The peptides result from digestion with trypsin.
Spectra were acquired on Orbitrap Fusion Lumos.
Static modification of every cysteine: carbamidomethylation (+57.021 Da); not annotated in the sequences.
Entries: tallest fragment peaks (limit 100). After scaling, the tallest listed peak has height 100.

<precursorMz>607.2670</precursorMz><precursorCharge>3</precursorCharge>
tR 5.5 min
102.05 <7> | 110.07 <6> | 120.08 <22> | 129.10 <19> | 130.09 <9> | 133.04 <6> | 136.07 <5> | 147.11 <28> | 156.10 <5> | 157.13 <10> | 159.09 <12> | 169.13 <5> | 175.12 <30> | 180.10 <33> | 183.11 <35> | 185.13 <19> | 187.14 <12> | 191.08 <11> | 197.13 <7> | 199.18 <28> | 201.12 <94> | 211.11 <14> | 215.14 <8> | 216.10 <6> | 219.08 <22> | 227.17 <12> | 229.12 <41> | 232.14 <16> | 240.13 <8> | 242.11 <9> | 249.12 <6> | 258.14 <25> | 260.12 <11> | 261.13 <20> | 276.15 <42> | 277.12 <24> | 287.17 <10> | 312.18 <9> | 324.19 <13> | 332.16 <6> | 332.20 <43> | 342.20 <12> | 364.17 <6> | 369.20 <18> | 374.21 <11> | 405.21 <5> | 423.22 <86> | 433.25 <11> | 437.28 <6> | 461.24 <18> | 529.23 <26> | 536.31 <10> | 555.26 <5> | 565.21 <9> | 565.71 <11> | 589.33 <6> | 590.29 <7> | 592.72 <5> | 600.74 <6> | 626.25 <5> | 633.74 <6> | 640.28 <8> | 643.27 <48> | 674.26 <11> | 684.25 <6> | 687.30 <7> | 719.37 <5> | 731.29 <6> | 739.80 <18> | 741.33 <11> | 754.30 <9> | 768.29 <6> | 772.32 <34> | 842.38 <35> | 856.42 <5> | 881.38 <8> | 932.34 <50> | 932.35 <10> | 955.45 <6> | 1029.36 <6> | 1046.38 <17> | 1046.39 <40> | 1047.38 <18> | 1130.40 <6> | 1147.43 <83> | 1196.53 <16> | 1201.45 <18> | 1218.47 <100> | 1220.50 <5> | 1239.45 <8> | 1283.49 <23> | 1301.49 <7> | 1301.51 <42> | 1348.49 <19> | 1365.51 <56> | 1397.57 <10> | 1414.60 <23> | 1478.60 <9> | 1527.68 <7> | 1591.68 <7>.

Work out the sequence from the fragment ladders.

Precursor at m/z 607.2670 and 3+, hence neutral mass 1818.779 Da.

The y series goes from the C-terminus, and its starting value is water plus a proton (19.018):
y1 175.12: +156.10 = R
y2 312.18: +137.06 = H
y3 369.20: +57.02 = G
y4 529.23: +160.03 = C(+57.02)
y5 643.27: +114.04 = N
y6 772.32: +129.05 = E
y7 932.34: +160.02 = C(+57.02)
y8 1046.39: +114.05 = N
y9 1147.43: +101.04 = T
y10 1218.47: +71.04 = A
y11 1365.51: +147.04 = M(+15.99)
y12 1478.60: +113.09 = L/I
y13 1591.68: +113.08 = L/I
From the final y ion to the whole peptide (MH+): 228.11 = a mass that would fit D + L/I, or E + V, or M + P

From a start of one proton (1.007), the b ions read from the N-terminal end:
b2 229.12: +228.11 = a mass that would fit D + L/I, or E + V, or M + P
b3 342.20: +113.08 = L/I

From these steps alone: <228.11>LLM[Oxidation]ATNCENCGHR. L = Leu or Ile.

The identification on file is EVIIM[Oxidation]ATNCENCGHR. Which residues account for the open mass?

228.11 Da is EV, whose residues add up to 228.111.
Whole peptide: calculated 1818.781 Da, measured 1818.779.

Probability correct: 0.99
Annotated peaks:
1218.47: y10
201.12: a2
1147.43: y9
1365.51: y11
932.34: y7
643.27: y5
1301.51: y11-CH4SO
229.12: b2
1046.39: y8
772.32: y6
175.12: y1
199.18: internal II-CO
529.23: y4
1414.60: y12-CH4SO
219.08: internal M[Oxidation]A
261.13: internal IM[Oxidation]
1348.49: y11-NH3
1201.45: y10-NH3
739.80: y12^2+
369.20: y3
211.11: b2-H2O
324.19: b3-H2O
227.17: internal II
342.20: b3
374.21: internal IIM[Oxidation]
191.08: internal M[Oxidation]A-CO
565.71: y9-NH3^2+
674.26: y11-H2O^2+
754.30: y6-H2O
1478.60: y12
565.21: y9-H2O^2+
312.18: y2
1591.68: y13
102.05: a1
1527.68: y13-CH4SO
110.07: immonium H
216.10: internal TN
600.74: y10-H2O^2+
437.28: b4-H2O
731.29: y12-NH3^2+
1029.36: y8-NH3
1130.40: y9-NH3
133.04: immonium C(cam)
626.25: y5-NH3